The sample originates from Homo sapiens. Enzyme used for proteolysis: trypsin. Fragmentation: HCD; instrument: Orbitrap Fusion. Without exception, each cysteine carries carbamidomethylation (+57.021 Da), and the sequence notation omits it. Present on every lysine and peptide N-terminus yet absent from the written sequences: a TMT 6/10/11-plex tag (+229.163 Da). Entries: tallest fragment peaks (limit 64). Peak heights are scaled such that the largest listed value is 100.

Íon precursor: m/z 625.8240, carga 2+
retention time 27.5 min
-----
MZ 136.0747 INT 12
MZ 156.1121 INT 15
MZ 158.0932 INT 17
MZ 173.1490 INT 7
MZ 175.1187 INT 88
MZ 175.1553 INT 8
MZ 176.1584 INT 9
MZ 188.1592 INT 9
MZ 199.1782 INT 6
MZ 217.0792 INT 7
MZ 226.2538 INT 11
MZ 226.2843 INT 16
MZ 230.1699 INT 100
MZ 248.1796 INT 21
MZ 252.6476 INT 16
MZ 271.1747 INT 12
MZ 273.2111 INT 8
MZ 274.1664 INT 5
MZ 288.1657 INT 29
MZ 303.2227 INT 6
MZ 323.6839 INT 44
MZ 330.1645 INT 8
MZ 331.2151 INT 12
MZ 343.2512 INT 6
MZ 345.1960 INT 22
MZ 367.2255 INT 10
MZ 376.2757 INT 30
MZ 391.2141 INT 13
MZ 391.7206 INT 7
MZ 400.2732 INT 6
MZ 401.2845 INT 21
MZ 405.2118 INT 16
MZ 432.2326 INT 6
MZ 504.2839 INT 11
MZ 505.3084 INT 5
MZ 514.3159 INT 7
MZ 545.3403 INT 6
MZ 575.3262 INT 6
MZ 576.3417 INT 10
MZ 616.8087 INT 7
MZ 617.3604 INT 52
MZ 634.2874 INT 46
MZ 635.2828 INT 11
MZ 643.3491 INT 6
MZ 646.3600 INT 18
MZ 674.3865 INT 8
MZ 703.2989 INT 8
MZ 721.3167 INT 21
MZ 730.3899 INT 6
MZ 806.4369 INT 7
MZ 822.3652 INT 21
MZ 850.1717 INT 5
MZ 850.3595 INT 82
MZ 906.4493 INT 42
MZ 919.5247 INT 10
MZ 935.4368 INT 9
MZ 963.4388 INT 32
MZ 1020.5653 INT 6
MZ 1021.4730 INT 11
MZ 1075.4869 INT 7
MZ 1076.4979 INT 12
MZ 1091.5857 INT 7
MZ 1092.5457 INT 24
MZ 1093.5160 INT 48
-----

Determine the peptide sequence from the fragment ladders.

Precursor m/z 625.8240, charge 2+, neutral mass 1249.633 Da.

y ions, from the C-terminus, starting at water plus a proton (19.018):
y1 175.1187: +156.1009 = R
y3 401.2845: +226.1658 = maybe L/I + L/I
y5 617.3604: +216.0759 = a gap consistent with D + T, or E + S
y(n) 906.4493: +289.0889 = a gap consistent with C(+57.02) + E
Delta (MH+ - last y): 344.19 = D with the terminal +229.16

b ions read from the N-terminal end; the starting point is a proton (1.007):
b1 345.1960: +344.1887 = D with the terminal +229.16
b2 432.2326: +87.0366 = S
b4 634.2874: +202.0548 = a gap consistent with D + S
b5 721.3167: +87.0293 = S
b6 850.3595: +129.0428 = E
b7 963.4388: +113.0793 = L/I
Subtract the last b ion from the whole peptide (MH+, less water): 269.19 = a gap consistent with L/I + R

Between the cleavages of b 963.4388 and y 175.1187, by the precursor mass: 113.09 = L/I

Result: DS(202.0548 Da)SELLR, incomplete where a mass is shown. I and L are not distinguished.

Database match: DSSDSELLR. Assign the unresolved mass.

Gap 202.0548 -> SD (202.059)
Peptide mass: 1249.635 Da (calculated).

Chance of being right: 0.99
Ions assigned: y_1-NH3 at 158.0932, y_1 at 175.1187, intact tag at 230.1699, y_2-NH3 at 271.1747, internal SEL at 330.1645, b_1 at 345.1960, y_3 at 401.2845, b_2 at 432.2326, y_5 at 617.3604, b_4 at 634.2874, b_5-H2O at 703.2989, b_5 at 721.3167, a_6 at 822.3652, b_6 at 850.3595, y_8 at 906.4493, b_7 at 963.4388